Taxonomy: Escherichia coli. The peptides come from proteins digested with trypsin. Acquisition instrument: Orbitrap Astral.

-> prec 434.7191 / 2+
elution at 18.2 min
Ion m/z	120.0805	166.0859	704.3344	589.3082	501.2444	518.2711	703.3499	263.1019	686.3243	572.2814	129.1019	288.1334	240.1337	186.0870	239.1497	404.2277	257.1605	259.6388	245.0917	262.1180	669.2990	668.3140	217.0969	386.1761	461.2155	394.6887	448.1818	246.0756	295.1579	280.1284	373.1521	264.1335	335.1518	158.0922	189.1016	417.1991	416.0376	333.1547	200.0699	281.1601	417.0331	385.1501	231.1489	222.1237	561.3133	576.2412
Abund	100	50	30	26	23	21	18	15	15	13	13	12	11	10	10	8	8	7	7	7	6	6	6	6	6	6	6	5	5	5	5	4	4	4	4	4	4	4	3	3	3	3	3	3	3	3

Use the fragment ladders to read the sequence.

Converting the precursor at m/z 434.7191 (2+) to neutral mass gives 867.424 Da.

For the b series, read from the N-terminus and start from a proton (1.007):
b2 257.1605: +256.1532 = maybe K + Q; order not shown
b3 404.2277: +147.0672 = F
b4 518.2711: +114.0434 = N
b5 589.3082: +71.0371 = A
b6 703.3499: +114.0417 = N
Step from the final b ion to the whole peptide (MH+ - H2O): 147.07 = F

So far the sequence reads <gap 256.1532>FNANF, with masses in place of the unread parts.

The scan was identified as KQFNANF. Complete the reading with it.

KQ weighs 256.154, for the gap of 256.1532.
The peptide's calculated mass is 867.424 Da.

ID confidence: almost certain, 98%
Assignments: [(120.0805, "immonium F"), (158.0922, "int. NA-CO"), (166.0859, "y1+"), (186.0870, "int. NA"), (239.1497, "b2-H2O+"), (240.1337, "b2-NH3+"), (257.1605, "b2+"), (259.6388, "b4++"), (262.1180, "y2-H2O+"), (263.1019, "y2-NH3+"), (280.1284, "y2+"), (295.1579, "b5++"), (333.1547, "y3-H2O+"), (404.2277, "b3+"), (448.1818, "y4-NH3+"), (461.2155, "int. QFNA"), (501.2444, "b4-NH3+"), (518.2711, "b4+"), (561.3133, "a5+"), (572.2814, "b5-NH3+"), (589.3082, "b5+"), (686.3243, "b6-NH3+"), (703.3499, "b6+")]